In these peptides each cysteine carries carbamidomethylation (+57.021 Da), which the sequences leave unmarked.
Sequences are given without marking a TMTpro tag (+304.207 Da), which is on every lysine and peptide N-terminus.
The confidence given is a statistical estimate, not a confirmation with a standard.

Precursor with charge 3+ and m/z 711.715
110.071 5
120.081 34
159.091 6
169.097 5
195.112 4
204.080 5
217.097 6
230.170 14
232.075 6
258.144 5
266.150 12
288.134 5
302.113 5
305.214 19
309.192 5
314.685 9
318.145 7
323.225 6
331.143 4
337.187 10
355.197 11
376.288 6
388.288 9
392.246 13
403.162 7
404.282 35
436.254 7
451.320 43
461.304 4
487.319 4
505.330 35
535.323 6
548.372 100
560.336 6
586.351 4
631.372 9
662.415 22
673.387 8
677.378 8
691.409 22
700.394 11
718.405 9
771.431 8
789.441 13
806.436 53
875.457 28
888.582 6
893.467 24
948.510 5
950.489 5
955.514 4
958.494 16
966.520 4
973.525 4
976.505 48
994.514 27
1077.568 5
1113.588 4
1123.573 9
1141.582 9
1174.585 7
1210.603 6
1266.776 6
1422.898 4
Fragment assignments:
451.320 → y(1) +K
548.372 → y(2) +P
662.415 → y(3) +N
404.282 → b(1) +V
505.330 → b(2) +T
691.409 → b(3) +W
806.436 → b(4) +D
893.467 → b(5) +S
994.514 → b(6) +T
1141.582 → b(7) +F
487.319 → b(2)-H2O
875.457 → b(5)-H2O
976.505 → b(6)-H2O
1123.573 → b(7)-H2O
376.288 → a(1)
966.520 → a(6)
1113.588 → a(7)
204.080 → CA-CO internal
232.075 → CA internal
288.134 → TW internal
302.113 → WD internal
331.143 → CAV internal
403.162 → TWD internal
120.081 → Imm-F
159.091 → Imm-W
305.214 → whole tag
Interpretation: VTWDSTFCAVNPK (confident)
PTMs: only the fixed ones
Molecular formula: C84[13C]14H151N19[15N]4O27S
Intensity explained: 67%
Bonds covered: 10 of 12
Protein match: Coronin-1B (Coro1b, Q9WUM3)
Observed mass: 2132.123 Da
Order not shown by the fragments: C8-V10

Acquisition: The biological material was derived from Mus musculus. Sample conditions: material: chondrocytes; extract: total protein (unenriched); fraction: 01. Proteolytic enzyme: trypsin. Run on Orbitrap Fusion Lumos.